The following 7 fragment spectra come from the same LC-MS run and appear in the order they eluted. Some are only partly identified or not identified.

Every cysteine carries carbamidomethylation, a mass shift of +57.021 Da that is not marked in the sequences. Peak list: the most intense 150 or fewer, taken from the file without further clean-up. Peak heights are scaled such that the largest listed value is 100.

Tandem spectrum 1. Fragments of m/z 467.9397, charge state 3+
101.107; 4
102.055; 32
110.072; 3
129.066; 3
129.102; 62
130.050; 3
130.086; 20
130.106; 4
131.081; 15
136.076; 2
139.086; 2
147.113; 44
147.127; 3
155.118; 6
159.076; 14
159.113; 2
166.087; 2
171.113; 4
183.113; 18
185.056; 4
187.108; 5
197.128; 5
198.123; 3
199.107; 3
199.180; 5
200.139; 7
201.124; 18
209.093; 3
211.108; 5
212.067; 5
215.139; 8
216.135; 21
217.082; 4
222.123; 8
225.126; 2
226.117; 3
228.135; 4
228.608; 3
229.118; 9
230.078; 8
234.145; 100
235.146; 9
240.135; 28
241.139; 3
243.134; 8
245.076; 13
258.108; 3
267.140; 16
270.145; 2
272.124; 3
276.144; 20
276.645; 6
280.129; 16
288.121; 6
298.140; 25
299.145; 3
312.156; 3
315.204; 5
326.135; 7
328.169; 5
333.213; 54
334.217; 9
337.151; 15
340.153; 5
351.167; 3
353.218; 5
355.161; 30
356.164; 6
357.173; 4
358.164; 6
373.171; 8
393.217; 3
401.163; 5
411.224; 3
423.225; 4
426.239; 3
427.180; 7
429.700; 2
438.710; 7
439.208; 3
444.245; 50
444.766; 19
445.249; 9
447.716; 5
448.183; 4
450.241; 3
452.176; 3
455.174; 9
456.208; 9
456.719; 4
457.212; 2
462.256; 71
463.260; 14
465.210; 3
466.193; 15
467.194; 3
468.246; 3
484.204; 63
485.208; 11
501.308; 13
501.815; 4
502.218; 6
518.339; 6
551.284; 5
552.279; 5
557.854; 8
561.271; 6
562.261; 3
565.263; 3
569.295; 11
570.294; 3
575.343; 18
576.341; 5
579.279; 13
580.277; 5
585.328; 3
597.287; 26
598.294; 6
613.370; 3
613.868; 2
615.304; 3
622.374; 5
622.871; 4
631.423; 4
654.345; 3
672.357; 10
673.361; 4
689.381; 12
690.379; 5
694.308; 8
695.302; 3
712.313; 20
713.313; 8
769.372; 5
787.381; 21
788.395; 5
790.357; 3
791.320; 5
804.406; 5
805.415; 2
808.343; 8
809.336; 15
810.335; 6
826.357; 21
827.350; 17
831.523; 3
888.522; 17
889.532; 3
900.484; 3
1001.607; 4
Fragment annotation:
518.339 y4
631.423 y5 +I
888.522 y8 +GEA
444.766 y8++
1001.607 y9 +I
501.308 y9++
557.854 y10++ +L
622.374 y11++ +E
159.076 b2 +SA
288.121 b3 +E
613.370 y11-H2O++
131.081 a2
101.107 imm(K)
102.055 imm(E)
501.815 y9++ isotope
613.868 y11-H2O++ isotope
622.871 y11++ isotope
889.532 y8 isotope
Proposed peptides:
1. SAELIGEAIKKSR (prob. 90%)
Source protein: Prohibitin-2 (PHB2, P50085); Protein's organism: Saccharomyces cerevisiae

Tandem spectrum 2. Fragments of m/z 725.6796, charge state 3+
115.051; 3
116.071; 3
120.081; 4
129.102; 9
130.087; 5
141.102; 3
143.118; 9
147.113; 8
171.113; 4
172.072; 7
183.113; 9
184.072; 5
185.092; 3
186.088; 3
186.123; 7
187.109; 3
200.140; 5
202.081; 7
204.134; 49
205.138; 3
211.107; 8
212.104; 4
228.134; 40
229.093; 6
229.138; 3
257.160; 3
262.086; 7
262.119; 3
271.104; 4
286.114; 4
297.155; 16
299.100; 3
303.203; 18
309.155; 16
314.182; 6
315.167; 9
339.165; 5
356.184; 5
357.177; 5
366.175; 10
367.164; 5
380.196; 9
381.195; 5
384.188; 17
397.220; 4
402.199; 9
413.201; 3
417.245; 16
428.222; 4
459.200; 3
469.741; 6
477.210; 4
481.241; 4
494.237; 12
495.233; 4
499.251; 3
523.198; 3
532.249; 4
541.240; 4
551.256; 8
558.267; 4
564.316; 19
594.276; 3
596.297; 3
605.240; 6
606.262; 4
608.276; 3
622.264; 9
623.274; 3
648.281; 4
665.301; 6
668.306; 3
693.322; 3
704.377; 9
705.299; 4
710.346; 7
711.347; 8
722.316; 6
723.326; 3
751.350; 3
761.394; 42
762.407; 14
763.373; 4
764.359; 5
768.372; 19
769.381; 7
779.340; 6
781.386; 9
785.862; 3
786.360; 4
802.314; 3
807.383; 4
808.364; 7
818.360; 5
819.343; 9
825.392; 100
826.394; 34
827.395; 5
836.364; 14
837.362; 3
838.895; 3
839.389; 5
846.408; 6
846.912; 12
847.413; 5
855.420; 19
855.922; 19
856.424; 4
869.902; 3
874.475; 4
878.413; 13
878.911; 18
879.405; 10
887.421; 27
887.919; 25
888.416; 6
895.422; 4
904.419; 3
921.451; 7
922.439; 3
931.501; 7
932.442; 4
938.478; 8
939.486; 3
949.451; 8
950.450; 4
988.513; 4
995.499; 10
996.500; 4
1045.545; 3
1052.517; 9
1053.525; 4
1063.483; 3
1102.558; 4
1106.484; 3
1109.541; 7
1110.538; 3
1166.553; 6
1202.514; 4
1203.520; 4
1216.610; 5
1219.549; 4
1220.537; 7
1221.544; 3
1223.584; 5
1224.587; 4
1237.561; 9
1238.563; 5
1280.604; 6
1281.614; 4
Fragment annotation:
147.113 y1 +K
204.134 y2 +G
303.203 y3 +V
417.245 y4 +N
564.316 y5 +F
711.347 y6 +M[+15.9949]
768.372 y7 +G
825.392 y8 +G
413.201 y8++
938.478 y9 +L
469.741 y9++
995.499 y10 +G
1052.517 y11 +G
1109.541 y12 +G
1166.553 y13 +G
1223.584 y14 +G
1280.604 y15 +G
838.895 y19++
887.421 y20++ +P
228.134 b2 +IN
315.167 b3 +S
402.199 b4 +S
499.251 b5 +P
710.346 b7 +PN
781.386 b8 +A
895.422 b9 +N
1237.561 b15
129.102 y1-H2O
130.087 y1-NH3
186.123 y2-H2O
187.109 y2-NH3
704.377 y7-CH4SO
751.350 y7-NH3
761.394 y8-CH4SO
808.364 y8-NH3
874.475 y9-CH4SO
921.451 y9-NH3
931.501 y10-CH4SO
1045.545 y12-CH4SO
1102.558 y13-CH4SO
1216.610 y15-CH4SO
855.420 y20-CH4SO++
878.911 y20-NH3++
211.107 b2-NH3
297.155 b3-H2O
384.188 b4-H2O
481.241 b5-H2O
693.322 b7-NH3
763.373 b8-H2O
764.359 b8-NH3
1106.484 b13-NH3
1219.549 b15-H2O
1220.537 b15-NH3
200.140 a2
115.051 internal-GG
143.118 internal-GL-CO
171.113 internal-GL
172.072 internal-NG
184.072 internal-NS-H2O
185.092 internal-SP
186.088 internal-NA
202.081 internal-NS
212.104 internal-PN
229.093 internal-NGG
262.086 internal-GGM[+15.9949]
262.119 internal-FN
286.114 internal-NGGG
309.155 internal-PPN
380.196 internal-PPNA
494.237 internal-PPNAN
551.256 internal-PPNANG
120.081 imm(F)
205.138 y2 isotope
229.138 b2 isotope
769.381 y7 isotope
826.394 y8 isotope
827.395 y8 2nd isotope
855.922 y20-CH4SO++ isotope
856.424 y20-CH4SO++ 2nd isotope
887.919 y20++ isotope
888.416 y20++ 2nd isotope
939.486 y9 isotope
996.500 y10 isotope
1053.525 y11 isotope
1110.538 y12 isotope
1221.544 b15-NH3 isotope
1224.587 y14 isotope
1238.563 b15 isotope
1281.614 y15 isotope
Proposed peptides:
1. INSSPPNANGGGGGGLGGM[+15.9949]FNVGK (prob. 99%)
Source protein: Mitochondrial inner membrane m-AAA protease component YTA10 (AFG3, P39925); Protein's organism: Saccharomyces cerevisiae

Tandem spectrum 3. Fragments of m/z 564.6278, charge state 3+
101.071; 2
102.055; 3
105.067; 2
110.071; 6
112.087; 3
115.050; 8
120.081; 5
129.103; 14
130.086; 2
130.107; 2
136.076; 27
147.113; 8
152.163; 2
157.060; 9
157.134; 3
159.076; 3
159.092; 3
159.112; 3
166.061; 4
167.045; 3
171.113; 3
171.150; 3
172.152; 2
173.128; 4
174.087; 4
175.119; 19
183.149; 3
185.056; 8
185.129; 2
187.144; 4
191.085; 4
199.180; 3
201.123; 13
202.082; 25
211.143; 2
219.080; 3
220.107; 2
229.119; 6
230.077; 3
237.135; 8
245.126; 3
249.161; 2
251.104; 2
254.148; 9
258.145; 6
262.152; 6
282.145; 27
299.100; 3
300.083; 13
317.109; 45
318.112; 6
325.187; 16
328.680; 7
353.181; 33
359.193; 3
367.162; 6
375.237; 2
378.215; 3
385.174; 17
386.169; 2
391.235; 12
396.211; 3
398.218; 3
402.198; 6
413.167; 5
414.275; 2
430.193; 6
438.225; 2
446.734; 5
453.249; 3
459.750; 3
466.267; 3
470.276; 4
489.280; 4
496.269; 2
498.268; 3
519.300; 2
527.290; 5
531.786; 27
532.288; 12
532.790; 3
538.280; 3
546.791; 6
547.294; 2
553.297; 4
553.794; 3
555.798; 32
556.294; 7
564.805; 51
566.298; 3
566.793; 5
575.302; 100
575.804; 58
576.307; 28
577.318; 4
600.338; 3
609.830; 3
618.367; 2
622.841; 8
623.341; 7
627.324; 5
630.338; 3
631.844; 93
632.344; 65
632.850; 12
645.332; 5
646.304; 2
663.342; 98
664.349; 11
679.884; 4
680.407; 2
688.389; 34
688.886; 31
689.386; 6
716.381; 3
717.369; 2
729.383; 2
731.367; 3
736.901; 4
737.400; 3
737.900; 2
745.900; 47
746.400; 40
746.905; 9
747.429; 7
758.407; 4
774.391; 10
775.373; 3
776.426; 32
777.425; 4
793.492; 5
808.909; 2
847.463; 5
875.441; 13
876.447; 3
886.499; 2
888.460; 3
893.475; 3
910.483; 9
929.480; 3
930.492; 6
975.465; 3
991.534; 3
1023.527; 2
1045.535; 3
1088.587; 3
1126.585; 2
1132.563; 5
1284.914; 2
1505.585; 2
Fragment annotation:
175.119 y1 +R
396.211 y7++
446.734 y8++ +T
531.786 y10++ +GL
575.302 y11++ +S
631.844 y12++ +L
688.389 y13++ +L
745.900 y14++ +D
202.082 b2 +SN
317.109 b3 +D
430.193 b4 +L
630.338 y5-NH3
716.381 y6-H2O
717.369 y6-NH3
774.391 y7-NH3
875.441 y8-NH3
566.298 y11-H2O++
566.793 y11-NH3++
622.841 y12-H2O++
736.901 y14-H2O++
185.056 b2-NH3
299.100 b3-H2O
300.083 b3-NH3
413.167 b4-NH3
174.087 a2
402.198 a4
159.076 internal-TG
171.113 internal-GL
173.128 internal-LS-CO
201.123 internal-LS
229.119 internal-DL
230.077 internal-ND
258.145 internal-LSG
359.193 internal-SGLT
101.071 imm(Q)
112.087 imm(R-NH3)
318.112 b3 isotope
532.288 y10++ isotope
532.790 y10++ 2nd isotope
575.804 y11++ isotope
576.307 y11++ 2nd isotope
623.341 y12-H2O++ isotope
632.344 y12++ isotope
632.850 y12++ 2nd isotope
688.886 y13++ isotope
689.386 y13++ 2nd isotope
737.400 y14-H2O++ isotope
737.900 y14-H2O++ 2nd isotope
746.400 y14++ isotope
746.905 y14++ 2nd isotope
876.447 y8-NH3 isotope
Proposed peptides:
1. SNDLLSGLTGSSQTRR (prob. 99%)
Source protein: MICOS complex subunit MIC60 (MIC60, P36112); Protein's organism: Saccharomyces cerevisiae

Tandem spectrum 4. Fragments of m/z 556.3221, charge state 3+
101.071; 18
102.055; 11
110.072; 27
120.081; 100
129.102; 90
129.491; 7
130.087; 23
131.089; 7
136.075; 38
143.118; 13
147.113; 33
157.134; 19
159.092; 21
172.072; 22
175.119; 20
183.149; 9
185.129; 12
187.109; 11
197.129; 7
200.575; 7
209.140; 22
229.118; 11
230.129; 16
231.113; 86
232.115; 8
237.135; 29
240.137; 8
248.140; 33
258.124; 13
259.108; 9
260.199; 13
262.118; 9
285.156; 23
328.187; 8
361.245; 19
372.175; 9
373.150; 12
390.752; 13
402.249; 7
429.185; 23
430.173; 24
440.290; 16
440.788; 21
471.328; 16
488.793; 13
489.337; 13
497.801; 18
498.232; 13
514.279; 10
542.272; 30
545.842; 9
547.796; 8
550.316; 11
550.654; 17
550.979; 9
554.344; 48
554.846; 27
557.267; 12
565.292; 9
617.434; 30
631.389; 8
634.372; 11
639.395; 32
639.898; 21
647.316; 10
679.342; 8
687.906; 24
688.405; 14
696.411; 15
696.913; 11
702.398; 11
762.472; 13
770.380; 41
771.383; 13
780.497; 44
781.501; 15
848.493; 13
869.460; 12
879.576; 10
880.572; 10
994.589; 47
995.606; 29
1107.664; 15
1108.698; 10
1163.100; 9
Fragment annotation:
147.113 y1 +K
260.199 y2 +L
361.245 y3 +T
489.337 y4 +K
617.434 y5 +K
780.497 y6 +Y
390.752 y6++
879.576 y7 +V
440.290 y7++
994.589 y8 +D
497.801 y8++
1107.664 y9 +L
554.344 y9++
639.395 y11++ +GL
696.411 y12++ +N
129.102 y1-H2O
130.087 y1-NH3
471.328 y4-H2O
762.472 y6-H2O
488.793 y8-H2O++
687.906 y12-NH3++
258.124 b2-H2O
259.108 b2-NH3
373.150 b3-NH3
429.185 b4-H2O
430.173 b4-NH3
542.272 b5-H2O
770.380 b7-H2O
869.460 b8-H2O
101.071 a1
248.140 a2
550.316 p-H2O+++
550.654 p-NH3+++
172.072 internal-NG
229.118 internal-LD
262.118 internal-FN
285.156 internal-NGL
328.187 internal-LDV
120.081 imm(F)
136.075 imm(Y)
554.846 y9++ isotope
639.898 y11++ isotope
688.405 y12-NH3++ isotope
696.913 y12++ isotope
771.383 b7-H2O isotope
781.501 y6 isotope
880.572 y7 isotope
Proposed peptides:
1. QFNGLLDVYKKTLK (prob. 50%)
2. QFNGLIDVYKKTLK (prob. 50%)
These differ only by I and L, which have the same mass.

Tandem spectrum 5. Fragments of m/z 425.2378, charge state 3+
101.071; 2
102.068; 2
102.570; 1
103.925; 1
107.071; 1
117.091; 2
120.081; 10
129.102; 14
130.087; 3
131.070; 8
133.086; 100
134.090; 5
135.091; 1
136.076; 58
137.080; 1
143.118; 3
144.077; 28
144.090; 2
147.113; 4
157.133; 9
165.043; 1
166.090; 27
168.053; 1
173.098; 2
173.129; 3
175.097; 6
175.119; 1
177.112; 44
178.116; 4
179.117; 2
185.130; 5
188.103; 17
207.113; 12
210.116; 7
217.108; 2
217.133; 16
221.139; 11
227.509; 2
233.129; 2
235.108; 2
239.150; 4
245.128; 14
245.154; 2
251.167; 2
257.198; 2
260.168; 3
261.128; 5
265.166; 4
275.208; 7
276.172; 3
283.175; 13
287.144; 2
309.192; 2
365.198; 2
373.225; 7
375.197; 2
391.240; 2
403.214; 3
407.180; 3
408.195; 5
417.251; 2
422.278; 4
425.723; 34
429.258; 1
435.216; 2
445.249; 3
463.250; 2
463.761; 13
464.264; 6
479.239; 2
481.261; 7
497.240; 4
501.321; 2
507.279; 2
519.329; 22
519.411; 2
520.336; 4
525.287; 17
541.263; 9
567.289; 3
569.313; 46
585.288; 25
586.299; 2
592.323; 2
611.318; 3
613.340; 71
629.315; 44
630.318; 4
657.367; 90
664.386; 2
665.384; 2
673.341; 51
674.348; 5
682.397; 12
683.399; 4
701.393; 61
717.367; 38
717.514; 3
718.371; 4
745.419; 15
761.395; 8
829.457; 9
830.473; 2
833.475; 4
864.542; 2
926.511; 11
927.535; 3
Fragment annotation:
147.113 y1 +K
275.208 y2 +K
422.278 y3 +F
519.329 y4 +P
260.168 y4++
682.397 y5 +Y
829.457 y6 +F
926.511 y7 +P
463.761 y7++
185.130 b2 +IA
445.249 b4 +YP
592.323 b5 +F
129.102 y1-H2O
130.087 y1-NH3
257.198 y2-H2O
501.321 y4-H2O
157.133 a2
417.251 a4
120.081 imm(F)
136.076 imm(Y)
137.080 imm(Y) isotope
464.264 y7++ isotope
520.336 y4 isotope
683.399 y5 isotope
Proposed peptides:
1. IAYPFYPFKK (prob. 99%)
Source protein: Small ribosomal subunit protein mS45 (MRPS35, P53292); Protein's organism: Saccharomyces cerevisiae

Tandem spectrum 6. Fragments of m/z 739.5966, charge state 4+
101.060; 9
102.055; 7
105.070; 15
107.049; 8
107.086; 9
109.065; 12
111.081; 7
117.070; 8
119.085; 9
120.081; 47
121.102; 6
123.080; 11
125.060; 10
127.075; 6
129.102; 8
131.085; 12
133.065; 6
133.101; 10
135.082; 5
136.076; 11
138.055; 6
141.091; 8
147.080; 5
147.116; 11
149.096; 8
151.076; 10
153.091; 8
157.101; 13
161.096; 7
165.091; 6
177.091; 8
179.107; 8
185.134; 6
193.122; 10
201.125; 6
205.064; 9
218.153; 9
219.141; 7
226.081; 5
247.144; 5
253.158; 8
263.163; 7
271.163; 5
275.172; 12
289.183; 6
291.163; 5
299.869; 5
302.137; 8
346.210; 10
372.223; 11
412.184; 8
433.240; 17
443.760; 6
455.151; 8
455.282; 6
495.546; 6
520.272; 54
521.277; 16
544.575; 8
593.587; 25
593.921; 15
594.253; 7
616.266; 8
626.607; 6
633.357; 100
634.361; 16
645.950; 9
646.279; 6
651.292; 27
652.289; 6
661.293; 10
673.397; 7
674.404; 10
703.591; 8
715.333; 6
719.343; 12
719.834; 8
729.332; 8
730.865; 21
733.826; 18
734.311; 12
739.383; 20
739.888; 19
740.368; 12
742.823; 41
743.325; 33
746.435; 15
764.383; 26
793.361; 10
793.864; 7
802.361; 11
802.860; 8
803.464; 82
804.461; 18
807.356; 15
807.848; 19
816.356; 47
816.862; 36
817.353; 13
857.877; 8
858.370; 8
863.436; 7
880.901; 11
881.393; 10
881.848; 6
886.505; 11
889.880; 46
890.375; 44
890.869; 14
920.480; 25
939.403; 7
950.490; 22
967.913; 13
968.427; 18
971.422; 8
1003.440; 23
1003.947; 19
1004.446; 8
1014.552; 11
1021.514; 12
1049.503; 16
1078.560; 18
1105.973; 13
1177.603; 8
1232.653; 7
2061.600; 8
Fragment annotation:
147.116 y1 +K
218.153 y2 +A
275.172 y3 +G
346.210 y4 +A
433.240 y5 +S
520.272 y6 +S
633.357 y7 +L
746.435 y8 +L
803.464 y9 +G
950.490 y10 +M[+15.9949]
1078.560 y12 +GA
661.293 b12++
742.823 b13++ +Y
495.546 b13+++
816.356 b14++ +F
544.575 b14+++
889.880 b15++ +M[+15.9949]
593.587 b15+++
939.403 b16++ +V
626.607 b16+++
967.913 b17++ +G
1003.440 b18++ +A
129.102 y1-H2O
201.125 y2-NH3
886.505 y10-CH4SO
1014.552 y12-CH4SO
226.081 b2-H2O
455.151 b4-H2O
733.826 b13-H2O++
734.311 b13-NH3++
807.356 b14-H2O++
807.848 b14-NH3++
102.055 a1
205.064 internal-M[+15.9949]G
120.081 imm(F)
136.076 imm(Y)
521.277 y6 isotope
593.921 b15+++ isotope
594.253 b15+++ 2nd isotope
634.361 y7 isotope
743.325 b13++ isotope
804.461 y9 isotope
816.862 b14++ isotope
890.375 b15++ isotope
890.869 b15++ 2nd isotope
1003.947 b18++ isotope
1004.446 b18++ 2nd isotope
Proposed peptides:
1. ENNDADKGRSYAYFM[+15.9949]VGAM[+15.9949]GLLSSAGAK (prob. 99%)
Source protein: Cytochrome b-c1 complex subunit Rieske, mitochondrial (RIP1, P08067); Protein's organism: Saccharomyces cerevisiae

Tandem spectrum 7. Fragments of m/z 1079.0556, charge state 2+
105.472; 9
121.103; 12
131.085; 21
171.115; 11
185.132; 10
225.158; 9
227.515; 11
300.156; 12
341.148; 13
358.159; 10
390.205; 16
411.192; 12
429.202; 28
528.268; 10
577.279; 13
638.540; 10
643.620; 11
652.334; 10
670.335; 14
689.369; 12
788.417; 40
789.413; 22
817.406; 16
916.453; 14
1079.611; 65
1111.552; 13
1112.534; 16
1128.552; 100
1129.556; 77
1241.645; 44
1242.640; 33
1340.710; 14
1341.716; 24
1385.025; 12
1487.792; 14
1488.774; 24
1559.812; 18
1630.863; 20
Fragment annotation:
788.417 y7
1128.552 y10 +PNE
1241.645 y11 +L
1340.710 y12 +V
1487.792 y13 +F
358.159 b3 +EDI
429.202 b4 +A
528.268 b5 +V
670.335 b7 +AA
817.406 b8 +F
1111.552 y10-NH3
411.192 b4-H2O
652.334 b7-H2O
789.413 a8
171.115 internal-AV
300.156 internal-DIA
341.148 internal-PNE
1129.556 y10 isotope
1242.640 y11 isotope
Proposed peptides:
1. EDIAVAAFVLPNEPISNETK (prob. 90%)
Source protein: Mitochondrial nuclease (NUC1, P08466); Protein's organism: Saccharomyces cerevisiae

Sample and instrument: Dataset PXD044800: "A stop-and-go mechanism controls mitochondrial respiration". The sample derives from Saccharomyces cerevisiae. Sample conditions: material: mitochondria. The protease used was trypsin. Source instrument: Orbitrap Exploris 480.